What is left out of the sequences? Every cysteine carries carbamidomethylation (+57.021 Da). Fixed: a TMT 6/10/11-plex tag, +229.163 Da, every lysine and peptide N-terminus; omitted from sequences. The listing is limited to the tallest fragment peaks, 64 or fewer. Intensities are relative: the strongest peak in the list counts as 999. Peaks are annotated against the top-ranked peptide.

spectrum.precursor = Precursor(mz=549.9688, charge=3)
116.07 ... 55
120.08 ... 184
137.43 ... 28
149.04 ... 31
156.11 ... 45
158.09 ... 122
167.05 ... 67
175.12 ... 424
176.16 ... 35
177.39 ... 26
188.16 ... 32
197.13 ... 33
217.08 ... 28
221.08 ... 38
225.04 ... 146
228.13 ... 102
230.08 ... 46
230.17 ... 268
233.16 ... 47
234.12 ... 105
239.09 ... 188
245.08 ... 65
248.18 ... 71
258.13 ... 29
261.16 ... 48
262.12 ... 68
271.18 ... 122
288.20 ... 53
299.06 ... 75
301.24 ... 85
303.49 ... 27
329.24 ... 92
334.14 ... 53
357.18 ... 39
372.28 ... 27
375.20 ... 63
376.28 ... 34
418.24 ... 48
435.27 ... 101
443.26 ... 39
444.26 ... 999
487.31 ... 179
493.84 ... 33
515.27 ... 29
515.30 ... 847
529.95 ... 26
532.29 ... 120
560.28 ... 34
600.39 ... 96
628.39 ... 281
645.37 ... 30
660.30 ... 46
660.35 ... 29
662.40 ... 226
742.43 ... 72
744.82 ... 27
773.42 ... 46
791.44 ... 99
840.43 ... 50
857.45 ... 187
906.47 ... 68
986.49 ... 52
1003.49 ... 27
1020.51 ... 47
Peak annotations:
175.12: y1
288.20: y2
435.27: y3
662.40: y5
791.44: y6
906.47: y7
1020.51: y8
329.24: b1
444.26: b2
515.30: b3
628.39: b4
742.43: b5
857.45: b6
986.49: b7
158.09: y1-NH3
271.18: y2-NH3
418.24: y3-NH3
532.29: y4-NH3
645.37: y5-NH3
773.42: y6-H2O
1003.49: y8-NH3
840.43: b6-NH3
301.24: a1
487.31: a3
600.39: a4
217.08: internal DE-CO
228.13: internal LN
230.08: internal ND
233.16: internal FL-CO
234.12: internal NF-CO
245.08: internal DE
261.16: internal FL
262.12: internal NF
357.18: internal EIN
375.20: internal INF
120.08: imm(F)
230.17: whole tag
Peptide: VDALNDEINFLR, high
Modified residues: only the fixed ones
Monoisotopic mass: 1646.8831 Da
Bonds covered: 10 of 11
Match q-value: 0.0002
Source protein: Keratin, type II cytoskeletal 7 (KRT7, P08729)
Taxon: Homo sapiens

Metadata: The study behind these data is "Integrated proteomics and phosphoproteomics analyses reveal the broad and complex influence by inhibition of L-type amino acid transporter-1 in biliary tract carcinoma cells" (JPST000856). The sample is from Homo sapiens. Recorded for this sample: strain: KKU-213; material: biliary tract cancer cells; extract: IMAC phosphopeptide enrichment. Enzyme used for proteolysis: trypsin. The spectra were recorded on Q Exactive.